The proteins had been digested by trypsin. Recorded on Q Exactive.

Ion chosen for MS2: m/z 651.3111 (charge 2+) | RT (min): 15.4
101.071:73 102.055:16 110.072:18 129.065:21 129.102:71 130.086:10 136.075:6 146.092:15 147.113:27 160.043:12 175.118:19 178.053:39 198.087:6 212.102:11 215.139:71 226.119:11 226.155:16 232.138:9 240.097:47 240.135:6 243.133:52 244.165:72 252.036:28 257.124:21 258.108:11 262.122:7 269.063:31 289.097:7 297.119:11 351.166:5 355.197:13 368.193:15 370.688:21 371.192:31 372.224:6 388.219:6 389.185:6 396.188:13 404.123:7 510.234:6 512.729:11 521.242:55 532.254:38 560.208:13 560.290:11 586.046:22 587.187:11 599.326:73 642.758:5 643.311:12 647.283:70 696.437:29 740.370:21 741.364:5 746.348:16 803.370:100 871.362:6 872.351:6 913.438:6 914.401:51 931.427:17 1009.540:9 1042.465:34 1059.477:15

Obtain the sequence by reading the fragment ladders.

The precursor's neutral mass is 1300.608 Da, given m/z 651.3111 and charge 2+.

y series (read from the C-terminus; start 19.018, water plus a proton):
y1 147.113: +128.095 = K
y2 244.165: +97.052 = P
y3 372.224: +128.059 = Q
y4 532.254: +160.030 = C(+57.02)
y5 647.283: +115.029 = D
y6 746.348: +99.065 = V
y7 803.370: +57.022 = G
y8 931.427: +128.057 = Q
y9 1059.477: +128.050 = Q
The gap from the last y ion to the whole peptide (MH+) is 242.14, which corresponds to tentatively E + L/I, or K + N, order unknown

Take a proton (1.007) as the start and read the b series from the N-terminus:
b2 243.133: +242.126 = tentatively E + L/I, or K + N, order unknown
b3 371.192: +128.059 = Q

The steps fix <gap 242.126>QQGVDC[+57.0215]QPK, where a mass stands for residues that they leave open.

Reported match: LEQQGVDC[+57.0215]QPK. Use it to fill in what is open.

Gap 242.126 -> LE (242.127)
The peptide's calculated mass is 1300.608 Da.

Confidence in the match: confident
Fragment annotation: 101.07 is imm. Q, 102.06 is imm. E, 129.10 is y1-18, 130.09 is y1-17, 147.11 is y1, 215.14 is a2, 226.12 is int QP, 226.16 is y2-18, 240.10 is int EQ-18, 243.13 is b2, 244.17 is y2, 257.12 is int QQ, 258.11 is int EQ, 289.10 is int C[+57.0215]Q, 355.20 is y3-17, 371.19 is b3, 372.22 is y3, 404.12 is int DC[+57.0215]Q, 521.24 is y9-18(2+), 532.25 is y4, 647.28 is y5, 746.35 is y6, 803.37 is y7, 914.40 is y8-17, 931.43 is y8, 1042.47 is y9-17, 1059.48 is y9